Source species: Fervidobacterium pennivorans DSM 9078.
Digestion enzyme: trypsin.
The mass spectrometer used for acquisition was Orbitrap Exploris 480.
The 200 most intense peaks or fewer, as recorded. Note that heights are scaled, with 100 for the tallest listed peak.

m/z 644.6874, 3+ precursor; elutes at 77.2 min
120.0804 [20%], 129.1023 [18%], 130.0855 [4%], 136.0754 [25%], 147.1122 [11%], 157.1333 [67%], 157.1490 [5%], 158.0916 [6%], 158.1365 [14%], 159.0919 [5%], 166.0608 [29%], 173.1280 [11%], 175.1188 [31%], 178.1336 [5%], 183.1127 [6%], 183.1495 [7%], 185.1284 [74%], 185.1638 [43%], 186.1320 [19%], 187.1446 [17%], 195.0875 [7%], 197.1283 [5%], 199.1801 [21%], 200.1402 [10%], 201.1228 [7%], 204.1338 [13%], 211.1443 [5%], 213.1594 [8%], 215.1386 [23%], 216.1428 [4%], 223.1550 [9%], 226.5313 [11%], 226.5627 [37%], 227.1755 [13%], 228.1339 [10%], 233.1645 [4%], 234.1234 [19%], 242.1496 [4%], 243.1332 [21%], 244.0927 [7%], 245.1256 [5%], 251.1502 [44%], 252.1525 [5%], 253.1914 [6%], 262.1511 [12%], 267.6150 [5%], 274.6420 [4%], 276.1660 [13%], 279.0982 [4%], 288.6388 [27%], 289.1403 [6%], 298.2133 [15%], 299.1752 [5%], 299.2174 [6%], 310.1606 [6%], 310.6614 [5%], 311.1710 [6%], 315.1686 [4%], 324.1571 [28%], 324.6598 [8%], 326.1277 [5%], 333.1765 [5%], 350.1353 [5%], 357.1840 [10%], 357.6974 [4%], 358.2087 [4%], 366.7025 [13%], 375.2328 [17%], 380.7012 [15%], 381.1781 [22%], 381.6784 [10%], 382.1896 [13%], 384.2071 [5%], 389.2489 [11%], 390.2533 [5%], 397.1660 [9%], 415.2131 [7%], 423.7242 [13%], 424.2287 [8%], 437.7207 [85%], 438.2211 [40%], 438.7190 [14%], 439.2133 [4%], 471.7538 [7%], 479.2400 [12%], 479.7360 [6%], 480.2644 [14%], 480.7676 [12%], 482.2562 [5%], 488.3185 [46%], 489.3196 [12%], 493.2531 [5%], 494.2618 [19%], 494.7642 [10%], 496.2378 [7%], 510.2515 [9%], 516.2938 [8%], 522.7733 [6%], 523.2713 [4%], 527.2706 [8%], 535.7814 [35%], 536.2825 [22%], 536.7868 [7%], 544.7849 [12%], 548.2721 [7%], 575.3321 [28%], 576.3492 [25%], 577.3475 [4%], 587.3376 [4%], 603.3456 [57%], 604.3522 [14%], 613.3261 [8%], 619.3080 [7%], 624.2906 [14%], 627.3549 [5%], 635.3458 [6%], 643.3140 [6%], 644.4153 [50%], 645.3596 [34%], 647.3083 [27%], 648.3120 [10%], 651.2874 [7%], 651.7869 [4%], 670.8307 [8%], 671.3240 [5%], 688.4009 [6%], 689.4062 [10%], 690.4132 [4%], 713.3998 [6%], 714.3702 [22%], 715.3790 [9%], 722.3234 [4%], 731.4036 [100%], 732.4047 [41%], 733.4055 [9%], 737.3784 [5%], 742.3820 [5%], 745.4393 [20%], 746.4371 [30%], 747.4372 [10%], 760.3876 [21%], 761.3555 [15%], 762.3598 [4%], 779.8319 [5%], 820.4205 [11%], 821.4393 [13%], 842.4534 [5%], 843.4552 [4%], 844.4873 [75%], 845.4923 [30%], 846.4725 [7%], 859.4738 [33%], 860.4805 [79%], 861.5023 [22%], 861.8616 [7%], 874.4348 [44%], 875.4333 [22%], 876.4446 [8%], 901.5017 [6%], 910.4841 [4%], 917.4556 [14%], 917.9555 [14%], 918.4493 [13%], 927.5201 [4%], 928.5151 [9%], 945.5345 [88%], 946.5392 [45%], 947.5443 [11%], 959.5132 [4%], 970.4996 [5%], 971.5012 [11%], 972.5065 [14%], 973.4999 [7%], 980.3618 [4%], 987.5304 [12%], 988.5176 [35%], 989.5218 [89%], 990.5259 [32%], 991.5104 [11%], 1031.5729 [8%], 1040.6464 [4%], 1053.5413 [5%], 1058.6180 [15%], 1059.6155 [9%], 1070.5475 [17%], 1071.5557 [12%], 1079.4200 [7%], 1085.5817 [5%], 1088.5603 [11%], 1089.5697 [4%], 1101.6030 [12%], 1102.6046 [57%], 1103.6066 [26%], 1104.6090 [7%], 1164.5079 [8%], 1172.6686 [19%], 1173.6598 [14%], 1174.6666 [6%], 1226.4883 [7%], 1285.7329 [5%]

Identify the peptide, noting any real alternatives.
IHMGHALNITIQDILSR - 0.99

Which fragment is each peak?
731.4036 [y6], 945.5345 [y8], 437.7207 [b8++], 844.4873 [y7], 603.3456 [y5], 488.3185 [y4], 946.5392 [y8 isotope], 251.1502 [b2], 874.4348 [b8], 732.4047 [y6 isotope], 438.2211 [b8++ isotope], 535.7814 [b10-H2O++], 175.1188 [y1], 845.4923 [y7 isotope], 324.1571 [b6++], 288.6388 [b5++], 647.3083 [b6], 215.1386 [internal IT], 875.4333 [b8 isotope], 714.3702 [y6-NH3], 536.2825 [b10-H2O++ isotope], 199.1801 [internal IL-CO], 760.3876 [b7], 494.2618 [b9++], 1172.6686 [y10], 1070.5475 [b10-H2O], 187.1446 [internal IT-CO], 375.2328 [y3], 1058.6180 [y9], 380.7012 [b7++], 438.7190 [b8++ 2nd isotope], 604.3522 [y5 isotope], 382.1896 [b3], 227.1755 [internal IL], 262.1511 [y2], 544.7849 [b10++], 1071.5557 [b10-H2O isotope], 489.3196 [y4 isotope], 173.1280 [internal LS-CO], 947.5443 [y8 2nd isotope], 1088.5603 [b10], 494.7642 [b9++ isotope], 200.1402 [internal LN-CO], 228.1339 [internal LN], 648.3120 [b6 isotope], 1059.6155 [y9 isotope], 397.1660 [internal MGHA], 928.5151 [y8-NH3], 733.4055 [y6 2nd isotope], 223.1550 [a2], 715.3790 [y6-NH3 isotope], 876.4446 [b8 2nd isotope], 324.6598 [b6++ isotope], 536.7868 [b10-H2O++ 2nd isotope], 244.0927 [internal QD], 195.0875 [internal GH], 619.3080 [a6], 201.1228 [internal LS], 713.3998 [y6-H2O], 158.0916 [y1-NH3], 289.1403 [b5++ isotope], 183.1127 [internal LS-H2O], 252.1525 [b2 isotope], 326.1277 [internal HMG], 197.1283 [internal IT-H2O], 245.1256 [y2-NH3], 970.4996 [b9-NH3], 742.3820 [b7-H2O], 1089.5697 [b10 isotope], 216.1428 [internal IT isotope], 927.5201 [y8-H2O], 242.1496 [internal IQ], 358.2087 [y3-NH3], 439.2133 [b4]
Another precursor seems to contribute: ALLENGIWITR, charge 2, m/z 643.37; its peaks: 185.1284 [b2], 276.1660 [y2], 298.2133 [b3], 389.2489 [y3], 575.3321 [y4], 745.4393 [y6], 859.4738 [y7], 988.5176 [y8], 1101.6030 [y9]